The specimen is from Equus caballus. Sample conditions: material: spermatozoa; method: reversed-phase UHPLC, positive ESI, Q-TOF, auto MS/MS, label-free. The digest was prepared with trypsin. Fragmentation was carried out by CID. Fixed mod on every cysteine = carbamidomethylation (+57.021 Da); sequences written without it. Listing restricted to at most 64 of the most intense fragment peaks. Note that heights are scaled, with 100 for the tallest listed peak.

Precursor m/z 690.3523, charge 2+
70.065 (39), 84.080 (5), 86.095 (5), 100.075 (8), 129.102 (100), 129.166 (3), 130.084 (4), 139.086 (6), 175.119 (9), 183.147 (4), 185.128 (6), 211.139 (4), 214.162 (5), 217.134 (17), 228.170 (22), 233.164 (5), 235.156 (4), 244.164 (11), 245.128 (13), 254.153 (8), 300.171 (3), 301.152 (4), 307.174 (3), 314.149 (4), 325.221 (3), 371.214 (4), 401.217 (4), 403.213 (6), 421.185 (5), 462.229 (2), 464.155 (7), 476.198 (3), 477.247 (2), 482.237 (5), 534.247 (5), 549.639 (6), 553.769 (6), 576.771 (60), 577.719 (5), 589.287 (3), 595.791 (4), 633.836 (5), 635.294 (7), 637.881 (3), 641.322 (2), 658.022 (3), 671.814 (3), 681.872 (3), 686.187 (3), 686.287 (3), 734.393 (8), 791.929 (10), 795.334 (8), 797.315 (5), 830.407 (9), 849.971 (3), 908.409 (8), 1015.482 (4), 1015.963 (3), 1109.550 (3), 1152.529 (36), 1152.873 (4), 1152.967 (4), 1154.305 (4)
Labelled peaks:
576.771,y9²⁺
70.065,Imm-P
1152.529,y9
228.170,b2
175.119,y1
795.334,y6
908.409,y7
635.294,y5
403.213,y3
421.185,int(FIC)
534.247,y4
84.080,Imm-K-NH3
86.095,Imm-L/I
325.221,b3
Sequences that fit:
- VKPFICTMPMR, probability 99%
Molecular formula: C61H102N16O14S3 | Calculated mass: 1378.6924 Da | Share of listed intensity explained: 39% | Cleavages seen: 8 of 10 | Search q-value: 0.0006 | Organism: Equus caballus | Neutral mass: 1378.690 Da | Residues the ladder does not order: V1-K2, P9-M10